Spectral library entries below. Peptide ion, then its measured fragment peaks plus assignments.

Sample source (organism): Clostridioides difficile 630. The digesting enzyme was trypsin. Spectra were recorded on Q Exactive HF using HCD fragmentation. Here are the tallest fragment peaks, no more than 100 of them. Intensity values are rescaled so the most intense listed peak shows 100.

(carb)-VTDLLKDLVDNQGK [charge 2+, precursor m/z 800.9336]
> 359.158 / 100 b3
> 211.804 / 100
> 143.082 / 91 b1
> 1016.540 / 88 y9
> 888.441 / 77 y8
> 341.145 / 43 b3-H2O
> 472.241 / 36 b4
> 115.088 / 35 a1
> 452.250 / 35
> 129.102 / 31 y1-H2O
> 305.990 / 27
> 561.268 / 25 y5
> 944.519 / 24
> 433.812 / 22
> 296.950 / 22
> 779.933 / 22
> 453.245 / 21
> 136.076 / 21
> 175.119 / 21
> 273.356 / 21
> 204.136 / 20 y2
> 120.082 / 20
> 168.889 / 20
> 279.556 / 19
> 432.723 / 19
> 199.114 / 16
Chance of being right: 0.90

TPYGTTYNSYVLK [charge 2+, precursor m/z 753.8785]
> 136.076 / 100 imm(Y)
> 272.172 / 63
> 1145.586 / 52 y10
> 171.113 / 50 a2
> 129.103 / 49 y1-H2O
> 147.113 / 41 y1
> 199.108 / 37 b2
> 233.129 / 32 internal PY-CO
> 130.087 / 28 y1-NH3
> 1308.643 / 28 y11
> 260.196 / 27 y2
> 337.187 / 25
> 355.198 / 23
> 994.430 / 23
> 947.450 / 23
> 173.129 / 22
> 1146.573 / 22
> 987.514 / 19 y8
> 175.119 / 18
> 723.401 / 18 y6
> 305.987 / 17
> 1088.563 / 16 y9
> 197.129 / 16
> 886.458 / 16 y7
> 261.123 / 15 internal PY
> 828.420 / 14
> 362.172 / 13 b3
> 946.453 / 13
> 1120.501 / 8
> 436.255 / 7
> 238.119 / 7
> 120.081 / 7
> 136.087 / 7
> 703.360 / 7 y12++
> 419.195 / 7 b4
> 493.221 / 7
> 848.378 / 7
> 256.128 / 7
> 254.150 / 7
> 359.266 / 6 y3
> 967.404 / 6 b9-H2O
> 993.927 / 6
> 760.317 / 6
> 1056.500 / 6
> 204.133 / 6
> 707.369 / 6
> 201.122 / 6
> 744.876 / 6 precursor-H2O++
> 693.294 / 6
> 1060.588 / 6
> 1127.563 / 5 y10-H2O
> 221.094 / 5 internal YG
> 169.097 / 5
> 609.357 / 5 y5
> 571.791 / 5
> 800.424 / 5
> 344.156 / 5 b3-H2O
> 985.423 / 5 b9
> 1046.513 / 5
> 200.139 / 5
> 275.171 / 5
> 694.318 / 5
> 502.223 / 5 b5-H2O
> 1290.609 / 5
> 868.395 / 5
> 343.161 / 4
> 1033.499 / 4
> 949.427 / 4
> 700.351 / 4
> 230.078 / 4
> 715.341 / 4
> 986.410 / 4
> 1059.587 / 4
> 157.097 / 4
> 265.119 / 4 internal TY
> 422.231 / 4
> 694.842 / 4 y12-NH3++
> 305.182 / 4
> 879.509 / 4
> 529.290 / 4
> 143.118 / 4
> 621.774 / 4
> 242.112 / 4
> 836.432 / 4
> 624.266 / 4
> 473.195 / 4
> 311.171 / 3
> 183.115 / 3
Chance of being right: 0.99

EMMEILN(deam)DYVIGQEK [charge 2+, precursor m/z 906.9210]
> 261.091 / 100 b2
> 1066.504 / 76 y9
> 1179.595 / 72 y10
> 461.237 / 57 y4
> 574.321 / 54 y5
> 136.076 / 43 imm(Y)
> 129.102 / 35 y1-H2O
> 305.970 / 24
> 374.121 / 23 b3-H2O
> 120.081 / 19
> 374.174 / 19 internal MEI
> 836.458 / 17 y7
> 951.475 / 17 y8
> 185.093 / 17
> 521.177 / 16 b4
> 104.053 / 16 imm(M)
> 233.096 / 16 a2
> 1292.651 / 15
> 306.005 / 15
> 1853.845 / 14
> 243.133 / 13 internal EI
> 503.157 / 13 b4-H2O
> 167.082 / 12
> 332.851 / 12
> 392.134 / 11 b3
> 495.295 / 11
> 147.114 / 11 y1
> 259.981 / 10
> 107.355 / 10
> 177.791 / 10
> 493.189 / 10
> 107.364 / 9
Chance of being right: 0.99